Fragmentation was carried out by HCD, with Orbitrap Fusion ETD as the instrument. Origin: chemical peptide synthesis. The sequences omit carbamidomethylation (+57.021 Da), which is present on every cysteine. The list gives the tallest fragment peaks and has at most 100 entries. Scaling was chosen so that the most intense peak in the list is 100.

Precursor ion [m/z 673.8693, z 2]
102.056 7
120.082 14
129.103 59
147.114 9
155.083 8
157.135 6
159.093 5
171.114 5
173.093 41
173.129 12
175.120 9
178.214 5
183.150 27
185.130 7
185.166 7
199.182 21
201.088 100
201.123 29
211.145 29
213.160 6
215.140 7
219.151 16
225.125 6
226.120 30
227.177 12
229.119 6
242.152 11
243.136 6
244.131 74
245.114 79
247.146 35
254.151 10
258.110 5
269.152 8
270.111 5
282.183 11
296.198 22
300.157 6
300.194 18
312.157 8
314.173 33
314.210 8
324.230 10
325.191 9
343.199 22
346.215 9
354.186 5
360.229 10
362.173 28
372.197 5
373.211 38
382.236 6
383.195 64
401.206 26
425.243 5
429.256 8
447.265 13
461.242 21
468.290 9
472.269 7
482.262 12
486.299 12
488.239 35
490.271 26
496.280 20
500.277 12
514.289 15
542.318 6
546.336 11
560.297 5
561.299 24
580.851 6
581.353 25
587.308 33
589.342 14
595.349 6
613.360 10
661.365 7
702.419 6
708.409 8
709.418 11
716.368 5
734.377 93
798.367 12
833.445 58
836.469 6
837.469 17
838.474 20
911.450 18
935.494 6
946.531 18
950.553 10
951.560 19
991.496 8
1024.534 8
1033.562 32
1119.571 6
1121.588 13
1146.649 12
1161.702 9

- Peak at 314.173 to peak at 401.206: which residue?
  Between the peaks lies a gap of 87.033, matching serine (S), for which the residue mass is 87.032.

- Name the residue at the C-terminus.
  Glutamate (E).

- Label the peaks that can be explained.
  imm(E) = 102.056, imm(F) = 120.082, a2 = 173.093, internal LS-CO = 173.129, internal LV-CO = 185.166, b2 = 201.088, internal LS = 201.123, internal LV = 213.160, internal EL-CO = 215.140, internal VF-CO = 219.151, internal EL-H2O = 225.125, internal EL = 243.136, internal DK = 244.131, y2 = 245.114, internal VF = 247.146, internal SLV-H2O = 282.183, internal LSL-H2O = 296.198, internal SLV = 300.194, b3 = 314.173, internal LSL = 314.210, internal VDK = 343.199, internal VFV = 346.215, internal LVF = 360.229, internal FVD = 362.173, y3 = 373.211, b4-H2O = 383.195, b4 = 401.206, internal SLVF = 447.265, internal VFVD = 461.242, a5 = 486.299, y4 = 488.239, internal FVDK = 490.271, b5-H2O = 496.280, b5 = 514.289, y5 = 587.308, b6-H2O = 595.349, b6 = 613.360, y6-H2O = 716.368, y6 = 734.377, y7 = 833.445, y8 = 946.531, y9 = 1033.562, y10 = 1146.649

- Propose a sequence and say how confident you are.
  1. AELSLVFVDKPE (99%)

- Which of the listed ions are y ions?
  y2, y3, y4, y5, y6, y7, y8, y9 and y10.

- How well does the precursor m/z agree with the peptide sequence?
  The error is +8.2 ppm relative to the theoretical m/z of 673.8637.

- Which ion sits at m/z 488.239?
  Ion y4 is the peak at m/z 488.239: the last 4 residues (DKPE), charge 1+.

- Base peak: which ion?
  m/z 201.088 is identified as b2, representing the first 2 residues (AE), charge 1+.